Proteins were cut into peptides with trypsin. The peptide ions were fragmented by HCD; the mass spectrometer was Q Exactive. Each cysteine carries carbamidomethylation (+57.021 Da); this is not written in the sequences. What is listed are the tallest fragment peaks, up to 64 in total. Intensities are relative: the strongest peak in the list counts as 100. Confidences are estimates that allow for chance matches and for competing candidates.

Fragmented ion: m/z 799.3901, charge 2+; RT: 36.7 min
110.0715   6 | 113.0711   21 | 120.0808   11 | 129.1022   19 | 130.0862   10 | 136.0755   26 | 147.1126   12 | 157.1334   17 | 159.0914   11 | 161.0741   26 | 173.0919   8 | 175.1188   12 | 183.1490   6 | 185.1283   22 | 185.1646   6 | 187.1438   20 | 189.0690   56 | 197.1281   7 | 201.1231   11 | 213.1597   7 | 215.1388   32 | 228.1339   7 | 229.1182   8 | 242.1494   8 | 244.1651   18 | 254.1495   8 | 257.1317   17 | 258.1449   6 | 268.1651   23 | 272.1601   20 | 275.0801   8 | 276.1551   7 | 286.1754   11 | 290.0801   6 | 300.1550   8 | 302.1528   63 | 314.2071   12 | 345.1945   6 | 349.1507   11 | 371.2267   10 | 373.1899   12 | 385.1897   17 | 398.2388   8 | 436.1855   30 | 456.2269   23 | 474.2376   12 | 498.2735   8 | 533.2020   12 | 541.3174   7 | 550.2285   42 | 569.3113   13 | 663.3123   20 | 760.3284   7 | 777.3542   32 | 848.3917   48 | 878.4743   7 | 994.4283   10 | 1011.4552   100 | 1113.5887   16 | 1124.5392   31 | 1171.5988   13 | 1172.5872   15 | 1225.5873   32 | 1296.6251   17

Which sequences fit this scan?
GMLATIYANLNCEK [secure]

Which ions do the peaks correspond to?
147.1126  y1
276.1551  y2
436.1855  y3
550.2285  y4
663.3123  y5
777.3542  y6
848.3917  y7
1011.4552  y8
1124.5392  y9
1225.5873  y10
1296.6251  y11
189.0690  b2
302.1528  b3
373.1899  b4
474.2376  b5
129.1022  y1-H2O
130.0862  y1-NH3
258.1449  y2-H2O
533.2020  y4-NH3
760.3284  y6-NH3
994.4283  y8-NH3
456.2269  b5-H2O
569.3113  b6-H2O
161.0741  a2
345.1945  a4
157.1334  LA-CO internal
173.0919  AT internal
185.1283  LA internal
187.1438  TI-CO internal
197.1281  TI-H2O internal
215.1388  TI internal
228.1339  NL internal
268.1651  LAT-H2O internal
275.0801  NC internal
286.1754  LAT internal
290.0801  CE internal
349.1507  YAN internal
136.0755  imm Y

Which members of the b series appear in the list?
b2, b3, b4 and b5.

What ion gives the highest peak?
The peak at m/z 1011.4552 comes from y8, that is, the last 8 residues (YANLNCEK), charge 1+.

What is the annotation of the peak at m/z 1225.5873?
You are looking at y10 at m/z 1225.5873, which corresponds to the last 10 residues (TIYANLNCEK), charge 1+.

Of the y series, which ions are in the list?
y1, y2, y3, y4, y5, y6, y7, y8, y9, y10 and y11.